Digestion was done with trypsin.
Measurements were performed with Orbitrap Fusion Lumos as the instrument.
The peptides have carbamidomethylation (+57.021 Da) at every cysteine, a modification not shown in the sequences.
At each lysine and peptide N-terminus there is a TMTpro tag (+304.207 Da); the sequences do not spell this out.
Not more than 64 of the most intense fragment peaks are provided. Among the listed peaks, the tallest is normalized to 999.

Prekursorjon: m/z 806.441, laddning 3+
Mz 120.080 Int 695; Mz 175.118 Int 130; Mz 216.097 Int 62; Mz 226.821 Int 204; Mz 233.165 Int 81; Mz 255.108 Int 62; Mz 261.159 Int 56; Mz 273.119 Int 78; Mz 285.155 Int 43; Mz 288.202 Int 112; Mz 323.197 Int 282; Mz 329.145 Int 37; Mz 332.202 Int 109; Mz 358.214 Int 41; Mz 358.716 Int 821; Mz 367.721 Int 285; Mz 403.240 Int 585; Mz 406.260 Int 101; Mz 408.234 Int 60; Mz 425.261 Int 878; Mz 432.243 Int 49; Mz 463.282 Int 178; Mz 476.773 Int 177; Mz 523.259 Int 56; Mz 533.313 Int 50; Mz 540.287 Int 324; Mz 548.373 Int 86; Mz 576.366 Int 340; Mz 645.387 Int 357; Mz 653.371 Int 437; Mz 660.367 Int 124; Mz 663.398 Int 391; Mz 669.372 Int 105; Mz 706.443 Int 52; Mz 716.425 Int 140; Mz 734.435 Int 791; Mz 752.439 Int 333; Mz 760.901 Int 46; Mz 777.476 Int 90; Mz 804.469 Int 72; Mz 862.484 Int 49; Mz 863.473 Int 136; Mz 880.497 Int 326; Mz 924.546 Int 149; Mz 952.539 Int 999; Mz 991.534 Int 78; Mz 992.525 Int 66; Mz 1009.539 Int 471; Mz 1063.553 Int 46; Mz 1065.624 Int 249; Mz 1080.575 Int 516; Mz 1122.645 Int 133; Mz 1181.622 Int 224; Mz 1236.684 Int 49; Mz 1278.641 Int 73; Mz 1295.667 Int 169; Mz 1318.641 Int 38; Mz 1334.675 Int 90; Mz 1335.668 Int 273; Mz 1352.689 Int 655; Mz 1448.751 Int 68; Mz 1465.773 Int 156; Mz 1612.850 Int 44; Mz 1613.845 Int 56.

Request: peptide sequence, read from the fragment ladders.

The neutral mass of the precursor (m/z 806.441, 3+) is 2416.301 Da.

y fragments, read from the C-terminus, starting with one water and one proton (19.018):
y1 175.118: +156.100 = R
y2 288.202: +113.084 = L/I
y3 425.261: +137.059 = H
y4 540.287: +115.026 = D
y5 653.371: +113.084 = L/I
y6 752.439: +99.068 = V
y7 880.497: +128.058 = Q
y8 1009.539: +129.042 = E
y9 1080.575: +71.036 = A
y10 1181.622: +101.047 = T
y11 1295.667: +114.045 = N
y12 1352.689: +57.022 = G
y13 1465.773: +113.084 = L/I
y14 1612.850: +147.077 = F
Final y -> MH+: 804.46 = a gap, left open

b series, N-terminal end first, starting from the mass of a proton (1.007):
b1 406.260: +405.253 = T with the terminal +304.21
b2 463.282: +57.022 = G
b3 576.366: +113.084 = L/I
b4 663.398: +87.032 = S
b5 734.435: +71.037 = A
b7 952.539: +218.104 = a mass that would fit A + F
b8 1065.624: +113.085 = L/I
b9 1122.645: +57.021 = G
b10 1236.684: +114.039 = N

Between the cleavages of b 734.435 and y 1612.850, by the precursor mass: 71.03 = A

TGISAAFLGNTAEQVIDHLR, calculated mass 2416.304 Da, is the peptide that was matched. These steps cannot tell L from I.

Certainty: firm
Assignments: 175.118 y1, 288.202 y2, 425.261 y3, 540.287 y4, 653.371 y5, 752.439 y6, 880.497 y7, 1009.539 y8, 1080.575 y9, 1181.622 y10, 1295.667 y11, 1352.689 y12, 1465.773 y13, 1612.850 y14, 406.260 b1, 463.282 b2, 576.366 b3, 663.398 b4, 734.435 b5, 952.539 b7, 1065.624 b8, 1122.645 b9, 1236.684 b10, 408.234 y3-NH3, 523.259 y4-NH3, 367.721 y6-H2O²⁺, 862.484 y7-H2O, 863.473 y7-NH3, 432.243 y7-NH3²⁺, 991.534 y8-H2O, 1063.553 y9-NH3, 1278.641 y11-NH3, 1334.675 y12-H2O, 1335.668 y12-NH3, 1448.751 y13-NH3, 645.387 b4-H2O, 716.425 b5-H2O, 548.373 a3, 706.443 a5, 924.546 a7, 216.097 NT internal, 233.165 FL-CO internal, 255.108 GNT-H2O internal, 261.159 FL internal, 273.119 GNT internal, 285.155 LGN internal, 329.145 AEQ internal, 120.080 imm F, 1613.845 y14 iso1